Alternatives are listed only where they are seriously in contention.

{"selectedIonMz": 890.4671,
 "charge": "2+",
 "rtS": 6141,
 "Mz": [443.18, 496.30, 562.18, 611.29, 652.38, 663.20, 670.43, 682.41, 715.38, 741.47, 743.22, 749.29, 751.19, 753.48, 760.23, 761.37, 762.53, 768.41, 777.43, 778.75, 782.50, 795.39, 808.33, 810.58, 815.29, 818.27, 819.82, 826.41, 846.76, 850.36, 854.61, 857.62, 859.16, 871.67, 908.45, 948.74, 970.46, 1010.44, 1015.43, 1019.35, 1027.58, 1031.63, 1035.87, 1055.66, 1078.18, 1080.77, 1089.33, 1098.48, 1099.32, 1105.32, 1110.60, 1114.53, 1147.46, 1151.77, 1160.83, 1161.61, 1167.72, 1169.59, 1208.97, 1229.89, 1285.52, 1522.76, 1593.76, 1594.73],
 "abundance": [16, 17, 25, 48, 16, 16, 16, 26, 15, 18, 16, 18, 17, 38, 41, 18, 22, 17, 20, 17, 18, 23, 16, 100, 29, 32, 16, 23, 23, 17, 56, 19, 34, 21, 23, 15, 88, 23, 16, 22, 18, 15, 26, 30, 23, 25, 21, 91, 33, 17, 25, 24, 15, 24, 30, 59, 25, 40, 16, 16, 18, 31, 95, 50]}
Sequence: DLITNIGSGVGAAPAGGAAPA
Confidence: high
Modified residues: none; Elemental formula: C76H126N22O27; Precursor error: +1.9 ppm; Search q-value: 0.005; Protein match: Large ribosomal subunit protein P1 (RpLP1, P08570); Position in protein: 58-78; Measured neutral mass: 1778.920 Da; Specificity: one end was not made by the enzyme; Order not shown by the fragments: D1-I6, G7-G9, P14-A18, P20-A21
Identified fragments: 611.29 y8, 682.41 y9, 753.48 y10, 810.58 y11, 1110.60 y15, 670.43 b6, 871.67 b9, 970.46 b10, 1027.58 b11, 1098.48 b12, 1169.59 b13, 1522.76 b18, 1593.76 b19, 496.30 y7-H2O, 652.38 b6-H2O, 1010.44 b11-NH3, 443.18 y6 or b4, 1099.32 b12 iso1, 1594.73 b19 iso1

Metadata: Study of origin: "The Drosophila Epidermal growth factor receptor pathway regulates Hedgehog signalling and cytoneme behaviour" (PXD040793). Source species: Drosophila melanogaster. The study asks how the EGFR pathway regulates Hedgehog signalling and cytoneme behaviour in Drosophila epithelia, with a focus on the Hh co-receptor Ihog. To find Ihog-binding proteins, larvae expressing Ihog-RFP or RFP alone were lysed, the tagged proteins were pulled down with RFP-Trap beads, and the co-precipitated proteins were identified by LC-MS/MS. Digestion was done with trypsin. MS instrument: LTQ Orbitrap Velos | fragmentation: CID. Fragment tolerance: 0.5 m/z.